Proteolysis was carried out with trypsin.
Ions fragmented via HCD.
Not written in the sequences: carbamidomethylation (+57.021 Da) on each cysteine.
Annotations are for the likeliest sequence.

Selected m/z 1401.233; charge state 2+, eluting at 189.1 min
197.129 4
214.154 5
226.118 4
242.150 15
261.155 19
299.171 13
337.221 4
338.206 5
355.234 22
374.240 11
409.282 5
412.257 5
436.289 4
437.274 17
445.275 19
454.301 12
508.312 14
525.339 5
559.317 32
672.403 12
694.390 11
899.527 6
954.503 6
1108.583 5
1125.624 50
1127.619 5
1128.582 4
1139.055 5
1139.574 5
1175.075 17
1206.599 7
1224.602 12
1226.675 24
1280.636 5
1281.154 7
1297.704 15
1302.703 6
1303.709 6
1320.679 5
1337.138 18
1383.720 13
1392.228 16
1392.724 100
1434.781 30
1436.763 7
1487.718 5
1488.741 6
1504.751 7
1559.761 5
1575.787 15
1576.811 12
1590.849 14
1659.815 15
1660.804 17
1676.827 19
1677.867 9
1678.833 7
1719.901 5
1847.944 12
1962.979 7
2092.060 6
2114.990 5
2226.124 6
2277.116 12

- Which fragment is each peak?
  {"1392.724": "prec-17^2+", "1125.624": "y10", "559.317": "y5", "1434.781": "y13", "1226.675": "y11", "355.234": "b3", "1676.827": "b15", "445.275": "y4", "261.155": "y2", "437.274": "b4-17", "1660.804": "b15-17 M+1", "1392.228": "prec-18^2+", "1659.815": "b15-17", "1575.787": "b14", "242.150": "b2", "1297.704": "y12", "1590.849": "y15", "508.312": "b5-17", "299.171": "int. INA", "672.403": "y6", "454.301": "b4", "2277.116": "y20", "1847.944": "y17", "374.240": "y3", "694.390": "b6-17", "1962.979": "y18", "1504.751": "b13", "899.527": "y8", "954.503": "b8", "2226.124": "b20-17", "1487.718": "b13-17", "1719.901": "y16", "214.154": "a2", "412.257": "int. LINA", "1139.055": "y20^2+", "1108.583": "y10-17", "338.206": "b3-17", "525.339": "b5", "337.221": "b3-18", "436.289": "b4-18"}

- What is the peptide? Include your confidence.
  QLLVAWQDQEGVHATPENLINALNK - 0.99

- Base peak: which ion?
  m/z 1392.724 is identified as prec-17^2+, representing the whole peptide after loss of ammonia.

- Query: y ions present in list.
  y2, y3, y4, y5, y6, y8, y10, y11, y12, y13, y15, y16, y17, y18 and y20.